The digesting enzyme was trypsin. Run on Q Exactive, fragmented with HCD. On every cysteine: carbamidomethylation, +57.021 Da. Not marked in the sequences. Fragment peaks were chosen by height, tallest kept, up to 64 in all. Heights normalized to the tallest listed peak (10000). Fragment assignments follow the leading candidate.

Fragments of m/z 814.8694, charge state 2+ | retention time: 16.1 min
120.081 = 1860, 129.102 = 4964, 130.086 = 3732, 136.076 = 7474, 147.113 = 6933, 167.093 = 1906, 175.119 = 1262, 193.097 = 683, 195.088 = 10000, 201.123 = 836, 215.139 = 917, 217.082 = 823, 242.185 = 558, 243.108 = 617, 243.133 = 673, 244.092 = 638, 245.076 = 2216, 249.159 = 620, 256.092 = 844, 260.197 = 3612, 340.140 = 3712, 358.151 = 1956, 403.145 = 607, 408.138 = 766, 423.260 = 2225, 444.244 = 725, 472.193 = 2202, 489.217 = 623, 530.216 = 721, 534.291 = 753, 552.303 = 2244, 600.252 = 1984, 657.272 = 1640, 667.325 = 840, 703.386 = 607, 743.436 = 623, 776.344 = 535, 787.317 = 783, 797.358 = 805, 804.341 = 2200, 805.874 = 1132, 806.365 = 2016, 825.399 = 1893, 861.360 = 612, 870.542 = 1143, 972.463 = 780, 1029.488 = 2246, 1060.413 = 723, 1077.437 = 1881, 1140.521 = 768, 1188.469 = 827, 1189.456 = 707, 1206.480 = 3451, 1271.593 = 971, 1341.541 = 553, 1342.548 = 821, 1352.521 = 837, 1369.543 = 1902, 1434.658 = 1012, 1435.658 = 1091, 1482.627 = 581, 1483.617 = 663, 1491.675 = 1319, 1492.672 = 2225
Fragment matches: 147.113: y1 +K, 260.197: y2 +L, 423.260: y3 +Y, 552.303: y4 +E, 667.325: y5 +D, 825.399: y7 +GT, 972.463: y8 +F, 1029.488: y9 +G, 1271.593: y11 +NQ, 1434.658: y12 +Y, 1491.675: y13 +G, 195.088: b2 +HG, 358.151: b3 +Y, 472.193: b4 +N, 600.252: b5 +Q, 657.272: b6 +G, 804.341: b7 +F, 861.360: b8 +G, 1077.437: b10 +TD, 1206.480: b11 +E, 1369.543: b12 +Y, 1482.627: b13 +L, 129.102: y1-H2O, 130.086: y1-NH3, 242.185: y2-H2O, 534.291: y4-H2O, 1140.521: y10-NH3, 340.140: b3-H2O, 787.317: b7-NH3, 1060.413: b10-NH3, 530.216: b10-H2O 2+, 1188.469: b11-H2O, 1189.456: b11-NH3, 1352.521: b12-NH3, 167.093: a2, 776.344: a7, 1341.541: a12, 217.082: TD internal, 243.108: NQ internal, 245.076: DE internal, 403.145: GTDE internal, 408.138: DEY internal, 120.081: imm(F), 136.076: imm(Y), 1342.548: a12 13C, 1435.658: y12 13C, 1492.672: y13 13C
Putative peptide: HGYNQGFGTDEYLK
P(correct): 99%
Modifications: none; Calculated monoisotopic mass: 1627.7267 Da